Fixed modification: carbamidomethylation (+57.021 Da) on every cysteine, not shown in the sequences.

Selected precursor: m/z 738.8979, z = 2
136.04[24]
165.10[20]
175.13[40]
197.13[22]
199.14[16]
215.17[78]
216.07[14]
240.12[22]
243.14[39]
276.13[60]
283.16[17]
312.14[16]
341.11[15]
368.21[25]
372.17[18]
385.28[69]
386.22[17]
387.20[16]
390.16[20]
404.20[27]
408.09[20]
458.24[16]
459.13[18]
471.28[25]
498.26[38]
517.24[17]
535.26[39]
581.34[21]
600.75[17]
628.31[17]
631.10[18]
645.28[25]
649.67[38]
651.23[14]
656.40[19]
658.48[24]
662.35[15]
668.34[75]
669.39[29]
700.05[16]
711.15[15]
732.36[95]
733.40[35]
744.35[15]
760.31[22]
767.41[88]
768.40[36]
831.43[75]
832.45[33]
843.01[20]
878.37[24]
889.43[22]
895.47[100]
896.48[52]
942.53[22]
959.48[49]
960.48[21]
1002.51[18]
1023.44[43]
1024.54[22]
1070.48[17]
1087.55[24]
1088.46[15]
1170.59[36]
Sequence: EIFQQVSM[Oxidation]LPLR
Conf.: 99%
Modifications: oxidation on M8
Molecular formula: C66H109N17O19S
Mass error: +0.4 ppm
Share of listed intensity explained: 37%
Bonds covered: 9 of 11
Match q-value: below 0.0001
Measured neutral mass: 1475.781 Da
Order not shown by the fragments: E1-I2, P10-L11
Peak identities: 175.13 (y1), 215.17 (a2), 243.14 (b2), 368.21 (y3-NH3), 372.17 (b3-H2O), 385.28 (y3), 386.22 (y3 isotope), 390.16 (b3), 498.26 (y4), 628.31 (b5-H2O or y5-NH3), 645.28 (y5), 732.36 (y6), 733.40 (y6 isotope), 831.43 (y7), 942.53 (y8-NH3), 959.48 (y8), 960.48 (y8 isotope), 1070.48 (y9-NH3), 1087.55 (y9), 1088.46 (y9 isotope)

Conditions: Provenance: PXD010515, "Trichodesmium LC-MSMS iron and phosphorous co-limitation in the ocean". Biological source: Trichodesmium erythraeum IMS101. The sample: strain: IMS101. enzyme=trypsin. Acquisition instrument: Orbitrap Fusion. Fragment masses are of low resolution, good to about 0.5 m/z.